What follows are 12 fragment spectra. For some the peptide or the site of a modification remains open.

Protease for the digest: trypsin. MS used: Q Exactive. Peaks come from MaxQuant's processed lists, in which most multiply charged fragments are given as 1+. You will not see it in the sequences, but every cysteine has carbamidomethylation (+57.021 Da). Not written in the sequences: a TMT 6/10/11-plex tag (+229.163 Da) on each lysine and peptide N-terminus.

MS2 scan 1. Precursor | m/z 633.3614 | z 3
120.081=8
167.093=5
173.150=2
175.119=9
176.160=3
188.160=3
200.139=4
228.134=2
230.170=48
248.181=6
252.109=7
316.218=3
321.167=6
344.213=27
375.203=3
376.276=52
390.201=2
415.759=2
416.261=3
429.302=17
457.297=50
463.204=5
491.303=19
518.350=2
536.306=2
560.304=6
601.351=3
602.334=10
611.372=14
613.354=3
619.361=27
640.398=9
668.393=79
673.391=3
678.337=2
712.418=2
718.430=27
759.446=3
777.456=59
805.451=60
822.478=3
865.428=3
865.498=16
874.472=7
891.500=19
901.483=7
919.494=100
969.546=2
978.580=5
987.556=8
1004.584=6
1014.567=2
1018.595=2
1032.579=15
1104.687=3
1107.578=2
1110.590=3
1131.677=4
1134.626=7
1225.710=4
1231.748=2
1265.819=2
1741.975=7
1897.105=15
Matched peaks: 376.28 (y1); 491.30 (y2); 619.36 (y3); 718.43 (y4); 865.50 (y5); 978.58 (y6); 344.21 (b1); 457.30 (b2); 611.37 (b4); 668.39 (b5); 805.45 (b6); 919.49 (b7); 1032.58 (b8); 601.35 (y3-H2O); 602.33 (y3-NH3); 901.48 (b7-H2O); 1014.57 (b8-H2O); 316.22 (a1); 429.30 (a2); 640.40 (a5); 777.46 (a6); 891.50 (a7); 1004.58 (a8); 200.14 (int NL-CO); 228.13 (int NL); 252.11 (int HN); 375.20 (int NLF); 463.20 (int PGGHN); 120.08 (imm(F)); 230.17 (intact tag)
Plausible peptides: {"NIPGGHNLFVQDK isolated at M+1": "firm, 99%"}
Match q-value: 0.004; Observed mass: 1897.062 Da (M+1 peak)

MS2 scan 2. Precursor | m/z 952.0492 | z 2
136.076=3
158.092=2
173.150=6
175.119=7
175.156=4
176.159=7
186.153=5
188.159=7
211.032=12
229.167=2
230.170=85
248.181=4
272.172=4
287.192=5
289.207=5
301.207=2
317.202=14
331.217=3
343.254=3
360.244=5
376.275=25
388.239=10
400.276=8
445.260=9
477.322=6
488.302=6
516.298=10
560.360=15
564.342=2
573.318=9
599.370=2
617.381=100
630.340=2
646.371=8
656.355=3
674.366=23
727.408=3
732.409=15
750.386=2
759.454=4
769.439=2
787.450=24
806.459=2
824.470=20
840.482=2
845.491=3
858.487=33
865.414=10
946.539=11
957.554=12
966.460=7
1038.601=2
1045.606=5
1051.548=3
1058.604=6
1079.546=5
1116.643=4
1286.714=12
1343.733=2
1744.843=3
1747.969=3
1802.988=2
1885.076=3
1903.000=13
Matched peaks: 376.28 (y1); 560.36 (y3); 617.38 (y4); 732.41 (y5); 845.49 (y6); 946.54 (y7); 1045.61 (y8); 1116.64 (y9); 317.20 (b1); 388.24 (b2); 445.26 (b3); 516.30 (b4); 573.32 (b5); 674.37 (b6); 787.45 (b7); 858.49 (b8); 957.55 (b9); 1058.60 (b10); 1286.71 (b12); 1343.73 (b13); 599.37 (y4-H2O); 656.36 (b6-H2O); 769.44 (b7-H2O); 840.48 (b8-H2O); 289.21 (a1); 360.24 (a2); 488.30 (a4); 646.37 (a6); 759.45 (a7); 230.17 (intact tag)
Plausible peptides: {"SAGAGTLAVTIDGPSK": "firm, 99%"}
Error: +0.6 ppm; Observed mass: 1902.084 Da; Specificity: one end was not made by the enzyme

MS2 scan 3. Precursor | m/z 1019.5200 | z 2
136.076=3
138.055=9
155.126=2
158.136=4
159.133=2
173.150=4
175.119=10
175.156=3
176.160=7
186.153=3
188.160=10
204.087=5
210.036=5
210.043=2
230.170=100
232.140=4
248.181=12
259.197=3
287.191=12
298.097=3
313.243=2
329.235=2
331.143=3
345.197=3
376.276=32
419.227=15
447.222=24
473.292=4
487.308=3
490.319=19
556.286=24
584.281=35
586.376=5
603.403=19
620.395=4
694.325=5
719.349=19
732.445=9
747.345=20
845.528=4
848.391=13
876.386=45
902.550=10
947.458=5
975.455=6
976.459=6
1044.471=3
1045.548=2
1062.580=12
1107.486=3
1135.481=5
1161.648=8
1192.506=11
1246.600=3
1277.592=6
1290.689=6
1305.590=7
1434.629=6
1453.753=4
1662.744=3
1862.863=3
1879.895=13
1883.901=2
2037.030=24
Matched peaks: 376.28 (y1); 490.32 (y2); 603.40 (y3); 732.45 (y4); 845.53 (y5); 902.55 (y6); 1062.58 (y7); 1161.65 (y8); 1290.69 (y9); 1453.75 (y10); 287.19 (b1); 447.22 (b2); 584.28 (b3); 747.35 (b4); 876.39 (b5); 975.46 (b6); 1135.48 (b7); 1192.51 (b8); 1305.59 (b9); 1434.63 (b10); 473.29 (y2-NH3); 586.38 (y3-NH3); 1045.55 (y7-NH3); 259.20 (a1); 419.23 (a2); 556.29 (a3); 719.35 (a4); 848.39 (a5); 947.46 (a6); 1107.49 (a7); 1277.59 (a9); 2037.03 (p); 298.10 (int CH); 331.14 (int CGL); 136.08 (imm(Y)); 230.17 (intact tag); 976.46 (b6 iso1)
Plausible peptides: {"GCHYEVCGLELNK isolated at M+1": "firm, 99%"}
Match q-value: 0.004; Observed mass: 2037.025 Da (M+1 peak)

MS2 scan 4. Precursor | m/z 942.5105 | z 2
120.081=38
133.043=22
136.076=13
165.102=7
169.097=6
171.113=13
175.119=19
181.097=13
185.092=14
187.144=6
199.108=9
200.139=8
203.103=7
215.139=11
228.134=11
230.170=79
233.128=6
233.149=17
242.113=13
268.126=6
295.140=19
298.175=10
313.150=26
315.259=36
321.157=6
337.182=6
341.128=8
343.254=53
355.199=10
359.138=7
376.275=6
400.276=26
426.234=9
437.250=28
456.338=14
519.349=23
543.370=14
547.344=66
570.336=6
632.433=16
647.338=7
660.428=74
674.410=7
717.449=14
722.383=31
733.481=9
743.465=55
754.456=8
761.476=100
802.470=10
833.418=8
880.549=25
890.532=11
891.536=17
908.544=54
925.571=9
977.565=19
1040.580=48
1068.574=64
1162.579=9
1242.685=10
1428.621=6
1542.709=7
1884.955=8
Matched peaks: 233.15 (y2); 343.25 (b1); 400.28 (b2); 547.34 (b3); 660.43 (b4); 761.48 (b5); 908.54 (b6); 1068.57 (b7); 215.14 (y2-H2O); 743.47 (b5-H2O); 890.53 (b6-H2O); 315.26 (a1); 519.35 (a3); 632.43 (a4); 733.48 (a5); 880.55 (a6); 1040.58 (a7); 171.11 (int LG); 181.10 (int PT-H2O); 185.09 (int TT-H2O); 199.11 (int PT); 200.14 (int NL-CO); 203.10 (int TT); 228.13 (int NL); 295.14 (int PTN-H2O); 313.15 (int PTN); 341.13 (int CPT-H2O); 359.14 (int CPT); 426.23 (int PTNL); 120.08 (imm(F)); 133.04 (imm(C(cam))); 230.17 (intact tag)
Plausible peptides: {"LGFLTFCPTNLGTTI": "firm, 99%"}
Error: -0.1 ppm; Observed mass: 1883.006 Da; Specificity: one end was not made by the enzyme

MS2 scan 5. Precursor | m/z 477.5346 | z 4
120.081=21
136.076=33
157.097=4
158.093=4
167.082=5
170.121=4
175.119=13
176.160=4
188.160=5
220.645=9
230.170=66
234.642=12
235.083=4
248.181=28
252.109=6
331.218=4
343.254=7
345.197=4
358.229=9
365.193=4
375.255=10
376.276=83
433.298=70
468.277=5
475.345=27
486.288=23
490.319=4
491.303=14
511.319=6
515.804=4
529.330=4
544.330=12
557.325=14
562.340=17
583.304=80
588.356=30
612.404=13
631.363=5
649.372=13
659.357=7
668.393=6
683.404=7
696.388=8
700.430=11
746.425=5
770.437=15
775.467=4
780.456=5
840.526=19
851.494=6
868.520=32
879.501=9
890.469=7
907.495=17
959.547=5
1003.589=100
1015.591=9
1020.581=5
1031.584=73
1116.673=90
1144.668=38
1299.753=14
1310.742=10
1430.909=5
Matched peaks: 376.28 (y1); 433.30 (y2); 562.34 (y3); 343.25 (b1); 544.33 (b3); 700.43 (b4); 868.52 (b6); 1031.58 (b7); 1144.67 (b8); 683.40 (b4-NH3); 780.46 (b5-NH3); 851.49 (b6-NH3); 840.53 (a6); 1003.59 (a7); 1116.67 (a8); 136.08 (imm(Y)); 230.17 (intact tag)
Plausible peptides: {"LSNRPAYLPTEGK isolated at M+3": "firm, 99%"}
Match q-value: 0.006; Observed mass: 1906.109 Da (M+3 peak)

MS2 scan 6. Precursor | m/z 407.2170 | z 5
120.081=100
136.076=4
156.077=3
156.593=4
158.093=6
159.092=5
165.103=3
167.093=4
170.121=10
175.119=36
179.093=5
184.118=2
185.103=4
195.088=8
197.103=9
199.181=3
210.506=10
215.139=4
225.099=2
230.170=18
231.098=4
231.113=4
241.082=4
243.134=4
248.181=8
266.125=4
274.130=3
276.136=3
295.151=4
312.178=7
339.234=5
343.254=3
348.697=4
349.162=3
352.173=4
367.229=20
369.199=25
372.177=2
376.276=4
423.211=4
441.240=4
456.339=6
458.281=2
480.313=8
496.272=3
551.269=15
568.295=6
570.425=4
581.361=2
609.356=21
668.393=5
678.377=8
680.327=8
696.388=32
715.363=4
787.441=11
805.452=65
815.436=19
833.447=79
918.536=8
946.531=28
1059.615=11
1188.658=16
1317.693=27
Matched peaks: no ion series assigned
Plausible peptides: no reliable match
Observed mass: 2031.049 Da

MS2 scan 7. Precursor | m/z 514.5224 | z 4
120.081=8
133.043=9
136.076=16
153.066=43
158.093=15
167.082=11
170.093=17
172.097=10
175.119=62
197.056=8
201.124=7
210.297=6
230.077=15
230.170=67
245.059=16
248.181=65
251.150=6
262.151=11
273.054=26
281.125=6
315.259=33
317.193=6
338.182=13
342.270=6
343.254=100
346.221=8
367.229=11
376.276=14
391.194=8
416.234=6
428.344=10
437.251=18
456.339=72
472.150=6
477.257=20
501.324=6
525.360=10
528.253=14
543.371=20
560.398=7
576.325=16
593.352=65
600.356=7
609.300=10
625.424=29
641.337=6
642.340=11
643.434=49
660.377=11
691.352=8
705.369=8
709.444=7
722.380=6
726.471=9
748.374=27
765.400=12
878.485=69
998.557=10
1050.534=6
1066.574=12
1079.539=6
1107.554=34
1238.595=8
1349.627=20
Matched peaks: 175.12 (y1); 593.35 (y4); 343.25 (b1); 456.34 (b2); 543.37 (b3); 158.09 (y1-NH3); 477.26 (y3-NH3); 576.33 (y4-NH3); 705.37 (y5-NH3); 525.36 (b3-H2O); 315.26 (a1); 428.34 (a2); 230.08 (int GGD); 136.08 (imm(Y)); 230.17 (intact tag)
Plausible peptides: {"IISMQMGGDLGEVYRR isolated at M+1": "fair, 75%"}
Observed mass: 2054.060 Da (M+1 peak)

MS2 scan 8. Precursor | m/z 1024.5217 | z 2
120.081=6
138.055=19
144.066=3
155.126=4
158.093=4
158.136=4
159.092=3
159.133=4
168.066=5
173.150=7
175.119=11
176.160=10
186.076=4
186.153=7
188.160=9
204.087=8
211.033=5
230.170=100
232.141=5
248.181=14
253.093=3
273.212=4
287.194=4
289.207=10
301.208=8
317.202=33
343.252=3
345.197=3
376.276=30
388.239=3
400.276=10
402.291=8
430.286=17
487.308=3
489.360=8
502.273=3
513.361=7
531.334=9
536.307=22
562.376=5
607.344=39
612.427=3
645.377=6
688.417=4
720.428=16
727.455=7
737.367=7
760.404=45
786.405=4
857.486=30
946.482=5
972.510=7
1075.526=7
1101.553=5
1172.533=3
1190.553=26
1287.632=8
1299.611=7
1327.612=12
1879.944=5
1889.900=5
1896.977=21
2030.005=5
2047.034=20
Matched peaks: 376.28 (y1); 536.31 (y2); 607.34 (y3); 720.43 (y4); 857.49 (y5); 972.51 (y6); 1101.55 (y7); 1287.63 (y8); 317.20 (b1); 430.29 (b2); 531.33 (b3); 645.38 (b4); 760.40 (b5); 946.48 (b6); 1075.53 (b7); 1190.55 (b8); 1327.61 (b9); 1172.53 (b8-H2O); 289.21 (a1); 402.29 (a2); 1299.61 (a9); 2047.03 (p); 253.09 (int DH); 159.09 (imm(W)); 230.17 (intact tag)
Plausible peptides: {"SLTNDWEDHLACK isolated at M+1": "firm, 99%"}
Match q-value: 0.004; Observed mass: 2047.029 Da (M+1 peak)

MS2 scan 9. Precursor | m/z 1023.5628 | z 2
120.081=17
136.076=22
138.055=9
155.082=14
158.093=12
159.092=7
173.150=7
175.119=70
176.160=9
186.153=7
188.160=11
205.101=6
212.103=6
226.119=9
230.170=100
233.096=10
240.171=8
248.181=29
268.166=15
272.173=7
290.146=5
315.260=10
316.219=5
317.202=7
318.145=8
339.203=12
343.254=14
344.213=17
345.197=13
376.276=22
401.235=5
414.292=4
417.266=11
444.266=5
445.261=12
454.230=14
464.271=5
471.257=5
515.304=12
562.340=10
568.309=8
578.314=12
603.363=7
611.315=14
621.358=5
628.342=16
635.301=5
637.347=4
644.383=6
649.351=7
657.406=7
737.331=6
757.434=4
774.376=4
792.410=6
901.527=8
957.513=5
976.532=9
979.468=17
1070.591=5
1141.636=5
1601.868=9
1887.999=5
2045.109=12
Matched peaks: 376.28 (y1); 562.34 (y3); 343.25 (b1); 414.29 (b2); 644.38 (b4); 315.26 (a1); 159.09 (imm(W)); 230.17 (intact tag)
Plausible peptides: {"LATEAAGVEQWVGEK": "tentative, 45%"}
Observed mass: 2045.111 Da

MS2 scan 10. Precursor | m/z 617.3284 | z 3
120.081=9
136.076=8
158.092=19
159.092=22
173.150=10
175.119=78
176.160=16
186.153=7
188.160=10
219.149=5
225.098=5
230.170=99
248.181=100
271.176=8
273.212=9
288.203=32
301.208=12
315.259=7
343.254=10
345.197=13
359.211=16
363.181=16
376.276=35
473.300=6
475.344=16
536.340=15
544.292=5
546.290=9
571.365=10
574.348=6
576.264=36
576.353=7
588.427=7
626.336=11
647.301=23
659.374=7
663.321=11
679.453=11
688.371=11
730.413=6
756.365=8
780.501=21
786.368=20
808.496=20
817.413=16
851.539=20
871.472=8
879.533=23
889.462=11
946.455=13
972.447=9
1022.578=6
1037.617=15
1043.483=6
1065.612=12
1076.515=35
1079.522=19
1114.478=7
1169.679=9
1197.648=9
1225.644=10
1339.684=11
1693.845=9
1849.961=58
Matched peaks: 376.28 (y1); 475.34 (y2); 588.43 (y3); 1065.61 (y7); 301.21 (b1); 576.26 (b3); 647.30 (b4); 1114.48 (b8); 273.21 (a1); 120.08 (imm(F)); 230.17 (intact tag)
Plausible peptides: {"ACDAHSNEFIVK isolated at M+1": "good, 90%"}
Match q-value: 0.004; Observed mass: 1848.963 Da (M+1 peak)

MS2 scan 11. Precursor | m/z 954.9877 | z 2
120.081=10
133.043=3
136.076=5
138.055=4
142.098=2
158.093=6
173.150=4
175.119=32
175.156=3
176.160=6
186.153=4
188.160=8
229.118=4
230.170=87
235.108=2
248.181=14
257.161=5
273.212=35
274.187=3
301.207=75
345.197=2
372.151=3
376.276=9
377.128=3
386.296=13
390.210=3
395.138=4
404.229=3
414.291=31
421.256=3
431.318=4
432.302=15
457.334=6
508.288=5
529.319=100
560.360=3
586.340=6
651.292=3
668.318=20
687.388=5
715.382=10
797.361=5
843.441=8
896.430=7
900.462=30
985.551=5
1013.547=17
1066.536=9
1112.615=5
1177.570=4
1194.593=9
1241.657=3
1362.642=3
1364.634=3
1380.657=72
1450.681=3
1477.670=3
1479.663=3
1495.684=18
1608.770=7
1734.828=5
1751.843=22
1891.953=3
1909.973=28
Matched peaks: 175.12 (y1); 274.19 (y2); 421.26 (y3); 508.29 (y4); 668.32 (y5); 797.36 (y6); 896.43 (y7); 1066.54 (y9); 1194.59 (y10); 1380.66 (y12); 1495.68 (y13); 1608.77 (y14); 301.21 (b1); 414.29 (b2); 529.32 (b3); 586.34 (b4); 715.38 (b5); 843.44 (b6); 900.46 (b7); 1013.55 (b8); 1112.62 (b9); 1241.66 (b10); 158.09 (y1-NH3); 257.16 (y2-NH3); 404.23 (y3-NH3); 651.29 (y5-NH3); 1177.57 (y10-NH3); 1362.64 (y12-H2O); 1477.67 (y13-H2O); 273.21 (a1); 386.30 (a2); 687.39 (a5); 985.55 (a8); 229.12 (int LN[+0.9840]); 235.11 (int SF); 372.15 (int GEQG); 377.13 (int CSF-H2O); 395.14 (int CSF); 120.08 (imm(F)); 133.04 (imm(C(cam))); 230.17 (intact tag)
Plausible peptides: {"ALN[+0.9840]GEQGIVECSFVR": "firm, 99%"}
Error: -0.3 ppm; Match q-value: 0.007; Observed mass: 1907.961 Da

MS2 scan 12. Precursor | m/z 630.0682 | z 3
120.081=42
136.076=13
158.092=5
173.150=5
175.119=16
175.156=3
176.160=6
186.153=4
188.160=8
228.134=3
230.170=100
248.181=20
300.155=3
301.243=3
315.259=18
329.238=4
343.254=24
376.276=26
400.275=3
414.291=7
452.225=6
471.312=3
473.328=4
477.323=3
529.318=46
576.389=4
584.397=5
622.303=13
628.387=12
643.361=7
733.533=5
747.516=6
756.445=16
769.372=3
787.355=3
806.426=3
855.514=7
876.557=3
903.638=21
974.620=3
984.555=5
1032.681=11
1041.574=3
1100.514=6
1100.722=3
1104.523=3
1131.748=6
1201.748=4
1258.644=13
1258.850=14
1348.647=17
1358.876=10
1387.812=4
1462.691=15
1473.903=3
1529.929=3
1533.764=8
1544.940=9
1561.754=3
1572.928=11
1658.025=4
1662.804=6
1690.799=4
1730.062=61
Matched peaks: 376.28 (y1); 733.53 (y2); 903.64 (y4); 1032.68 (y5); 1131.75 (y6); 1358.88 (y8); 1473.90 (y9); 1544.94 (y10); 343.25 (b1); 414.29 (b2); 529.32 (b3); 628.39 (b4); 756.45 (b5); 855.51 (b6); 984.56 (b7); 1041.57 (b8); 315.26 (a1); 300.16 (int EGL); 230.17 (intact tag)
Plausible peptides: {"IADVQVEGLKK isolated at M+1": "firm, 99%"}
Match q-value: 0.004; Observed mass: 1887.183 Da (M+1 peak)